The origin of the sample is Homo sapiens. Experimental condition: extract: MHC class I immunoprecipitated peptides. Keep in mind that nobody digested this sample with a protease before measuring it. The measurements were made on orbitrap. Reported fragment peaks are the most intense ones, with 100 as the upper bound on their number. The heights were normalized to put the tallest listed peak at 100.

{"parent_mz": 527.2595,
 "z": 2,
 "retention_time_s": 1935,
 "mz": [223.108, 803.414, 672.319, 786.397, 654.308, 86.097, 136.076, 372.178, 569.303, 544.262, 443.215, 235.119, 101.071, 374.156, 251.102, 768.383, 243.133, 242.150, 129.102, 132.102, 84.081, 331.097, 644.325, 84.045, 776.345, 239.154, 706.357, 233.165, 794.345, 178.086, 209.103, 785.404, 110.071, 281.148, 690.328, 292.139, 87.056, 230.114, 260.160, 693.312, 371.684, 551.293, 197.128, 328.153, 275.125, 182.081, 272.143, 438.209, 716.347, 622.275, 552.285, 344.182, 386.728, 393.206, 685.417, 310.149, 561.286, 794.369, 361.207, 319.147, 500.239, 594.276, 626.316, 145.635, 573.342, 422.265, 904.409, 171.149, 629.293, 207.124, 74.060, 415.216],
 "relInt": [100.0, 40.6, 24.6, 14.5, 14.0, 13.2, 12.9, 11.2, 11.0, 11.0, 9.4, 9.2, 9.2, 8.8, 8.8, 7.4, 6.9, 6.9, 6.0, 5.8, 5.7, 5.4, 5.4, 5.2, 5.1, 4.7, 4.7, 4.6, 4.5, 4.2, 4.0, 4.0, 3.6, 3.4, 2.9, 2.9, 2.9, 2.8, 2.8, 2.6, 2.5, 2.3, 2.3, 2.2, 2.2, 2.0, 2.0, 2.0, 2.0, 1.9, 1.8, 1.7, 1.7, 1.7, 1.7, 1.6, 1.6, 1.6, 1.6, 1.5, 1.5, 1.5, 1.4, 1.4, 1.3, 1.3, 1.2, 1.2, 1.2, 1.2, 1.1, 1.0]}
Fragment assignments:
| m/z | ion |
|---|---|
| 132.10 | y1 +L |
| 260.16 | y2 +Q |
| 361.21 | y3 +T |
| 569.30 | y5 +HA |
| 706.36 | y6 +H |
| 803.41 | y7 +P |
| 251.10 | b2 +SY |
| 622.28 | b5 +PHH |
| 693.31 | b6 +A |
| 242.15 | y2-H2O |
| 243.13 | y2-NH3 |
| 344.18 | y3-NH3 |
| 415.22 | y4-NH3 |
| 551.29 | y5-H2O |
| 552.29 | y5-NH3 |
| 785.40 | y7-H2O |
| 786.40 | y7-NH3 |
| 393.21 | y7-H2O++ |
| 776.35 | b7-H2O |
| 904.41 | b8-H2O |
| 223.11 | a2 |
| 594.28 | a5 |
| 207.12 | int(PH-CO) |
| 209.10 | int(HA) |
| 230.11 | int(TQ) |
| 235.12 | int(PH) |
| 275.13 | int(HH) |
| 292.14 | int(HAT-H2O) |
| 310.15 | int(HAT) |
| 372.18 | int(PHH) |
| 438.21 | int(HATQ) |
| 443.22 | int(PHHA) |
| 544.26 | int(PHHAT) |
| 672.32 | int(PHHATQ) |
| 74.06 | Imm-T |
| 84.05 | Imm-Q-NH3 |
| 86.10 | Imm-L/I |
| 101.07 | Imm-Q |
| 110.07 | Imm-H |
| 136.08 | Imm-Y |
Assignment: SYPHHATQL 99%
Modifications: none
Molecular formula: C47H68N14O14
Bond coverage: 7 of 8
Protein match: Ataxin-2-like protein (ATXN2L, Q8WWM7)
Species: Homo sapiens
Observed mass: 1052.504 Da